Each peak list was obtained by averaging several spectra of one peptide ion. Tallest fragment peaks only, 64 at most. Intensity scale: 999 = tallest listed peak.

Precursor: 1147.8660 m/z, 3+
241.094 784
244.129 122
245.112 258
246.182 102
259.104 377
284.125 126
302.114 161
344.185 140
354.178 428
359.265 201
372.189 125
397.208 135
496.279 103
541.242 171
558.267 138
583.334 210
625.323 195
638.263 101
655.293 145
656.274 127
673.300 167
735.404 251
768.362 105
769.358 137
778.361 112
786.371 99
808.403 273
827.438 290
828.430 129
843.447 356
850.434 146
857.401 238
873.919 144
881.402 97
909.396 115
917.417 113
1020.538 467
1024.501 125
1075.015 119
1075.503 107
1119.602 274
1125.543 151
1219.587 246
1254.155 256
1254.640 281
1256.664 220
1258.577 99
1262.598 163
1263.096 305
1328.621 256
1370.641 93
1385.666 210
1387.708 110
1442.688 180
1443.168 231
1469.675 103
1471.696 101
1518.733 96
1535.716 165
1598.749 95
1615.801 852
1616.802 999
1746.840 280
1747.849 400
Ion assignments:
241.094: b3-H2O+
246.182: y2+
259.104: b3+
302.114: internal WD
354.178: b4-H2O+
359.265: y3+
372.189: b4+
541.242: b5-NH3+
558.267: b5+
655.293: b6-H2O+
656.274: b6-NH3+
673.300: b6+
735.404: y6+
768.362: b7-H2O+
769.358: b7-NH3+
786.371: b7+
808.403: y14++
850.434: y7+
873.919: y15++
917.417: b8+
1020.538: y9+
1024.501: y18++
1075.015: y19++
1075.503: y19++ isotope
1119.602: y10+
1125.543: y20++
1219.587: y22++
1256.664: y11+
1263.096: y23++
1328.621: y24++
1387.708: y12+
1442.688: y26++
1443.168: y26++ isotope
1518.733: y13+
1535.716: y27++
1615.801: y14+
1616.802: y14+ isotope
1746.840: y15+
1747.849: y15+ isotope
Match: NGSLWDLMSSTTTSN[Deamidated]VMPMMHVGLDNFDLVK (firm, 99%)
Modified residues: deamidation on N15 | Formula: C148H233N37O49S4 | Explained intensity: 70% | Source protein: Malate:quinone oxidoreductase (mqo, P33940) | Residues: 354-384

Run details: Organism: Escherichia coli. Precursors were fragmented using HCD.